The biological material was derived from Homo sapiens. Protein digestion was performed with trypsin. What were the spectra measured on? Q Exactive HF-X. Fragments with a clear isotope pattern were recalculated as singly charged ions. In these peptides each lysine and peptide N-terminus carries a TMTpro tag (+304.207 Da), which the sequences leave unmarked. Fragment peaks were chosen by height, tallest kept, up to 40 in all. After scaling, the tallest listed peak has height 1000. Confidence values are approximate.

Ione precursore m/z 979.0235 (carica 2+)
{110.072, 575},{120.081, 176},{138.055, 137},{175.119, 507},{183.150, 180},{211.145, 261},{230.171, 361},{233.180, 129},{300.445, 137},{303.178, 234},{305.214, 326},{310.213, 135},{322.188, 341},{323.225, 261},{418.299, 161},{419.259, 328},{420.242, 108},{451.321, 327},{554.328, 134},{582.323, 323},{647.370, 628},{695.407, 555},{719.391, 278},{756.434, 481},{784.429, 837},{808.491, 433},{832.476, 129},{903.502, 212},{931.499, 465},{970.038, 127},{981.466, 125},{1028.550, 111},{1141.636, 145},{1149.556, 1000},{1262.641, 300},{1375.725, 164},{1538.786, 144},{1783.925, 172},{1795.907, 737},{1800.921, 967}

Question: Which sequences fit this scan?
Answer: NYLLPAGYSLEEQR
Confidence: 0.99
Other possibilities: -

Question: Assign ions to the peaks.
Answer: 175.12 y1, 303.18 y2, 981.47 y8, 1149.56 y10, 1262.64 y11, 1375.73 y12, 1538.79 y13, 419.26 b1, 582.32 b2, 695.41 b3, 808.49 b4, 554.33 a2, 305.21 cleaved tag

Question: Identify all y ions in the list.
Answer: y1, y2, y8, y10, y11, y12 and y13.